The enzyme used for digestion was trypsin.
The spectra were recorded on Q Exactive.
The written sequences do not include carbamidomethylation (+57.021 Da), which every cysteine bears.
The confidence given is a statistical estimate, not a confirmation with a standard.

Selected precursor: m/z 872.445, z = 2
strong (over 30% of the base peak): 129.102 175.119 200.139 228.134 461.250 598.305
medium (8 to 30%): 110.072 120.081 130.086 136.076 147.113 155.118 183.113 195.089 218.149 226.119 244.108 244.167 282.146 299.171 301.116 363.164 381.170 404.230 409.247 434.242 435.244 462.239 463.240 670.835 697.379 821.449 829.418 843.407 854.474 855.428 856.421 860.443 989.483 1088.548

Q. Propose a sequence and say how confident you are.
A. {"NLANDKVEYVHGWAK": "almost certain, 99%"}

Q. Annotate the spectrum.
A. 110.072 [imm. H], 129.102 [y1-H2O], 130.086 [y1-NH3], 136.076 [imm. Y], 147.113 [y1], 195.089 [int. HG], 200.139 [a2], 218.149 [y2], 228.134 [b2], 244.108 [int. GW], 282.146 [b3-NH3], 299.171 [b3], 301.116 [int. AND], 404.230 [y3], 461.250 [y4], 598.305 [y5], 670.835 [b12^2], 697.379 [y6], 843.407 [y7-NH3], 860.443 [y7], 989.483 [y8], 1088.548 [y9]